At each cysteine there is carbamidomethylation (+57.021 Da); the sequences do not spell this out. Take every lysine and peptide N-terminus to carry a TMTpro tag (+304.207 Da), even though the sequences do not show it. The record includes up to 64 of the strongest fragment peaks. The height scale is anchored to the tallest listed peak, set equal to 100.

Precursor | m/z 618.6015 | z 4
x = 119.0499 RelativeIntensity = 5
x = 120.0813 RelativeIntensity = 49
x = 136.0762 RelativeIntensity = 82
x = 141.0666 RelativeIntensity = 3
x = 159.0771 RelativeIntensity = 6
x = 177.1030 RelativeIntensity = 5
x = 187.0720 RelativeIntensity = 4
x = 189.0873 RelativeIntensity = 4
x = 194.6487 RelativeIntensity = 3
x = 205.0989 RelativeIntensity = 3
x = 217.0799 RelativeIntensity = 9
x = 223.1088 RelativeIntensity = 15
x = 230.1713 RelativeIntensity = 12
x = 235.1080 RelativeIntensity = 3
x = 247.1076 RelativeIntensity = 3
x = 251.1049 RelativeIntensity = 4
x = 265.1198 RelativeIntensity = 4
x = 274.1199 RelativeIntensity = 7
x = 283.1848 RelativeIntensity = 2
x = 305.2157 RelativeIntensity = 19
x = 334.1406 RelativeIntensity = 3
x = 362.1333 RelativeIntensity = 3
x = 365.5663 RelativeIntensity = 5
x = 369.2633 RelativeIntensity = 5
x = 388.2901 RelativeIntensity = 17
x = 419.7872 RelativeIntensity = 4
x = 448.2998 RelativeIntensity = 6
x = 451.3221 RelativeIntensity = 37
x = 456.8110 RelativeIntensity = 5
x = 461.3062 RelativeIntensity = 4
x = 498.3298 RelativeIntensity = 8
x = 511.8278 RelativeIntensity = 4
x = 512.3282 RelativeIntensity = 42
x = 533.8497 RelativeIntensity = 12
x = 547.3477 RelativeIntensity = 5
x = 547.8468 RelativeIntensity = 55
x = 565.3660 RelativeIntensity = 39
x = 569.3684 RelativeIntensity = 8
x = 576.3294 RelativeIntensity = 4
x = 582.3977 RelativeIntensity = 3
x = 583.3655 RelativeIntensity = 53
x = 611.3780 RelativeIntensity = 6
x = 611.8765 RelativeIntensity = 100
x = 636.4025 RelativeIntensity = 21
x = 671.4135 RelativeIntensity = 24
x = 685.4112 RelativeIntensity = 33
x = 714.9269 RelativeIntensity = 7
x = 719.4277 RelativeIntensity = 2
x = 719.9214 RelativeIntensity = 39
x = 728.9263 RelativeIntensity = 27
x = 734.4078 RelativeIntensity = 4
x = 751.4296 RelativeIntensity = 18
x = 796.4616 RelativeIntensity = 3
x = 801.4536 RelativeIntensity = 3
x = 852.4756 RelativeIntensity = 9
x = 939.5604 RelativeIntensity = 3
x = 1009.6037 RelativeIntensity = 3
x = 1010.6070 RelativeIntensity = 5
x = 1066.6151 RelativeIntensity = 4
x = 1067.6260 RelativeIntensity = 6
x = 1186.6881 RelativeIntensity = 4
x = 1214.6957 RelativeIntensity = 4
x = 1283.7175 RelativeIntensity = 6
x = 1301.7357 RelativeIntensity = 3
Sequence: KTGQAAGFSYTDANK [99%]
Modifications: only the fixed ones
Monoisotopic mass: 2470.3638 Da
Mass error: +5.3 ppm
Explained intensity: 78%
Backbone bonds with an ion: 14 of 14
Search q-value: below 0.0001
Protein match: Cytochrome c, somatic (Cycs, P62897)
Location: 40-54
Organism: Mus musculus
Order not fixed by the main ion series: none
What each peak is: {"120.0813": "imm F", "136.0762": "imm Y", "141.0666": "internal TG-H2O", "159.0771": "internal TG", "177.1030": "internal GF-CO", "187.0720": "internal DA", "205.0989": "internal GF", "223.1088": "internal SY-CO", "235.1080": "internal FS", "247.1076": "internal YT-H2O", "251.1049": "internal SY", "265.1198": "internal YT", "283.1848": "y2 2+", "305.2157": "cleaved tag", "369.2633": "b1 2+", "419.7872": "b2 2+", "448.2998": "b3 2+", "451.3221": "y1", "512.3282": "b4 2+", "547.8468": "b5 2+", "565.3660": "y2", "583.3655": "b6 2+", "611.8765": "b7 2+", "636.4025": "y3", "685.4112": "b8 2+", "719.9214": "b9-H2O 2+", "728.9263": "b9 2+", "734.4078": "y4-NH3", "751.4296": "y4", "801.4536": "b10-H2O 2+", "852.4756": "y5"}

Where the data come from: The biological material was derived from Mus musculus. The digest was prepared with trypsin. Spectrometer: Orbitrap Fusion Lumos.